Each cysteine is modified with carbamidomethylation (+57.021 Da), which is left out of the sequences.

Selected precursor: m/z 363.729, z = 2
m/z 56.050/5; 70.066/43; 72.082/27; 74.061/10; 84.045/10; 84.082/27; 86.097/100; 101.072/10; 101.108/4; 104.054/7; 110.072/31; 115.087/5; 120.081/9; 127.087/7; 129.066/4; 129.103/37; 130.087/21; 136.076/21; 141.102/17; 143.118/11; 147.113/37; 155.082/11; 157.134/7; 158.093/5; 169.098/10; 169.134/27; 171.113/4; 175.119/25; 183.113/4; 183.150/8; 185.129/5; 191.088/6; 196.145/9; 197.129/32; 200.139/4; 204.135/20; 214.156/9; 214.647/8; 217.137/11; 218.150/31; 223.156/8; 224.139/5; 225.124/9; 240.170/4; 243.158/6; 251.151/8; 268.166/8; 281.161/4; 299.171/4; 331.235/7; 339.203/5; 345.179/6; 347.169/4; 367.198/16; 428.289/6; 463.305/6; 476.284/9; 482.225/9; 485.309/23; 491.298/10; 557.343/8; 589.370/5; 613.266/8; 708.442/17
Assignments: 147.113 = y1+, 218.150 = y2+, 331.235 = y3+, 428.289 = y4+, 214.647 = y4++, 485.309 = y5+, 243.158 = y5++, 299.171 = b3+, 129.103 = y1-H2O+, 130.087 = y1-NH3+, 200.139 = y2-H2O+, 224.139 = b2-H2O+, 225.124 = b2-NH3+, 281.161 = b3-H2O+, 491.298 = b5-H2O+, 101.072 = a1+, 214.156 = a2+, 268.166 = int LGP, 339.203 = int GPIA, 70.066 = imm(P), 84.045 = imm(Q-NH3), 84.082 = imm(K-NH3), 86.097 = imm(L/I), 101.108 = imm(K)
Sequence: QLGPIAK
Match confidence: confident, 99%
PTMs: none | Molecular formula: C33H59N9O9 | Calculated mass: 725.4436 Da | Matched intensity: 49% | Cleavages seen: 5 of 6 | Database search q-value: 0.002 | Source protein: Acetyl-coenzyme A synthetase (acsA2, A0ABY3Z215) | Species: Streptomyces rimosus | Neutral mass: 725.443 Da

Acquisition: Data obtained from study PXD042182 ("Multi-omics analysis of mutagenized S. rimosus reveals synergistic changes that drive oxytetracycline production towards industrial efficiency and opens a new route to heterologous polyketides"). Sample species: Streptomyces rimosus subsp. rimosus. Sample conditions: material: cells. The proteins underwent trypsin digestion. MS/MS acquired on Q Exactive HF. Charge deconvolution was applied to those fragments whose charge was readable.